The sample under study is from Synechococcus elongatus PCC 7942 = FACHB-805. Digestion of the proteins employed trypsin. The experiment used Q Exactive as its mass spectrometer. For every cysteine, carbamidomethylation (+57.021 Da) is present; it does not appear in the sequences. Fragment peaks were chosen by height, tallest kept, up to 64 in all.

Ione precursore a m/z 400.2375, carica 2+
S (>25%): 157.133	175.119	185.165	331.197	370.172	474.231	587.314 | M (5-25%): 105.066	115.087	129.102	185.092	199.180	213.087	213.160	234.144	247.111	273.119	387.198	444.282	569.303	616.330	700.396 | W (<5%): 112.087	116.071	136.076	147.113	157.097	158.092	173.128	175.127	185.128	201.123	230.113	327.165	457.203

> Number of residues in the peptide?
Residues: 7.

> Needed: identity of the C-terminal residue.
R, that is, arginine.

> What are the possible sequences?
VILSPDR [0.99]

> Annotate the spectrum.
185.165 is a2 | 587.314 is y5 | 175.119 is y1 | 370.172 is y3-NH3 | 474.231 is y4 | 213.160 is b2 | 387.198 is y3 | 700.396 is y6 | 569.303 is y5-H2O | 213.087 is internal-PD | 185.092 is internal-SP | 273.119 is y2-NH3 | 158.092 is y1-NH3 | 457.203 is y4-NH3 | 173.128 is internal-LS-CO | 201.123 is internal-LS | 157.097 is internal-SP-CO | 112.087 is R-NH3 immonium

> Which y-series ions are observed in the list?
y1, y3, y4, y5 and y6.

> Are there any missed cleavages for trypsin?
No missed sites.

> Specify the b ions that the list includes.
b2.

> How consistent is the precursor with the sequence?
The m/z should be 400.2373 in theory, so the error is +0.6 ppm.